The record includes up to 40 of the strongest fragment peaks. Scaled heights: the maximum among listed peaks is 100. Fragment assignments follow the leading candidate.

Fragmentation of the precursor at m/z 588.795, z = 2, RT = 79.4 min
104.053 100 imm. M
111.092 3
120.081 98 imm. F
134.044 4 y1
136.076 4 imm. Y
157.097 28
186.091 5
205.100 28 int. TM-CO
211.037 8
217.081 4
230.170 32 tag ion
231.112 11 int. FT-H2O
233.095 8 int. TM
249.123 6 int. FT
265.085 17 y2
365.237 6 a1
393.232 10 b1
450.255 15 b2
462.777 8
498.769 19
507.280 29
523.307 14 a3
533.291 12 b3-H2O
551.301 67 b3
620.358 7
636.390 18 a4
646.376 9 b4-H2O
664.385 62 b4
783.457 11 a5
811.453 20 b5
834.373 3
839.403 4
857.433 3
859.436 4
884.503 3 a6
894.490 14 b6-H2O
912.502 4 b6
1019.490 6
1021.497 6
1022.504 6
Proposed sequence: [+229.1629]-YGTLFTMD
Confidence in the match: confident, 99%
Calculated mass: 1175.5736 Da | Explained intensity: 80% | Backbone bonds with an ion: 7 of 7 | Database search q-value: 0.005 | Source protein: Transforming growth factor-beta-induced protein ig-h3 (TGFBI, Q15582) | Residues: 488-495 | Taxon: Homo sapiens | Order taken from the database: none

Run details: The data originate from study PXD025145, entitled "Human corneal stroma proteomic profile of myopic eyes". The specimen is from Homo sapiens. The sample: run type: fraction series; material: corneal stroma tissue (surgical lenticule); clinical group: myopia; tmt channels: low myopia (3 pools) and high myopia (3 pools); fraction: fraction 11. Peptides were produced with trypsin as the protease. Fragmentation was carried out by HCD, with Q Exactive as the instrument.